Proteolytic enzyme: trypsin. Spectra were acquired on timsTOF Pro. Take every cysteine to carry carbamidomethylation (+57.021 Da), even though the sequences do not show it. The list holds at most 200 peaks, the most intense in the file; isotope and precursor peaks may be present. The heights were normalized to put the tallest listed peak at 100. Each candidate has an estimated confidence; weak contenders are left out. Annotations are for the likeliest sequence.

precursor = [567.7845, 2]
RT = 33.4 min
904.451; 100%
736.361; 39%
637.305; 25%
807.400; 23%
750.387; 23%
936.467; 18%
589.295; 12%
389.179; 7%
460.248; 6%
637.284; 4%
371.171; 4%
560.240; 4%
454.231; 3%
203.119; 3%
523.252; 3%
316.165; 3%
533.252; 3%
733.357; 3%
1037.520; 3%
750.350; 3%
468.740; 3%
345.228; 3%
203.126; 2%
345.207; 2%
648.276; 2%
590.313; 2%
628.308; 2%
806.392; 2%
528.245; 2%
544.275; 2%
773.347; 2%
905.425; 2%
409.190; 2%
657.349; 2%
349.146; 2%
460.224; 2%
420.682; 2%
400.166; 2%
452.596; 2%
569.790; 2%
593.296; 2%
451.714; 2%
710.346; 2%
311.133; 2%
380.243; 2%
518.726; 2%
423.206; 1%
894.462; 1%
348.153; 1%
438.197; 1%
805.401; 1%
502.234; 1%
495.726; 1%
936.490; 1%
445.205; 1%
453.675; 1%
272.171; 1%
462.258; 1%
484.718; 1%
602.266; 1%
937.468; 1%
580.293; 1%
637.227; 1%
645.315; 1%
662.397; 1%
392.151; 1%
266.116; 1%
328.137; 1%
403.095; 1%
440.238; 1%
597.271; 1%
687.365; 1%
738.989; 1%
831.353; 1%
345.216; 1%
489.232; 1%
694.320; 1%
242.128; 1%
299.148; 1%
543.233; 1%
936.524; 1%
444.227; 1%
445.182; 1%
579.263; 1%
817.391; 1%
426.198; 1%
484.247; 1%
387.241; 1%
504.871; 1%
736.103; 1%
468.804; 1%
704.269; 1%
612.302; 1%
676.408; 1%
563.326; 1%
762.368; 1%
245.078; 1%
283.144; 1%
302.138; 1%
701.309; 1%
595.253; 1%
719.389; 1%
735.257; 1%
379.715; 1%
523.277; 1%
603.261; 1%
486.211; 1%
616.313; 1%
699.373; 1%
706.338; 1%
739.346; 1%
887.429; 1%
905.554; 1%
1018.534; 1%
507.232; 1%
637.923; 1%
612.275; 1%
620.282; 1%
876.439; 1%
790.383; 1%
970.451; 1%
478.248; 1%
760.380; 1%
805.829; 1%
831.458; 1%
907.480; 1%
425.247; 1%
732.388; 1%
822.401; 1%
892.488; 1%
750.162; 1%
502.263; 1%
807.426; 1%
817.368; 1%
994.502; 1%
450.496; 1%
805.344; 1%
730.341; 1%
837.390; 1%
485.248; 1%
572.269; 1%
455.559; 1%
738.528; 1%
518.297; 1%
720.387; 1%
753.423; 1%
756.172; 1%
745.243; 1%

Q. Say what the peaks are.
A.
904.451,y8
736.361,y6
807.400,y7
589.295,y5
460.248,y4
203.119,a2
316.165,internal PAF
345.228,y3
348.153,internal AFE
445.205,internal PAFE
245.078,internal ED
887.429,y8-NH3
790.383,y7-NH3
572.269,y5-NH3

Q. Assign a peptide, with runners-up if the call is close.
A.
* VMPAFEDAVR (0.99)

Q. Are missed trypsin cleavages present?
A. It has none.

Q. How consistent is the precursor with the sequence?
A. The calculated m/z is 567.7842, so the error is +0.5 ppm.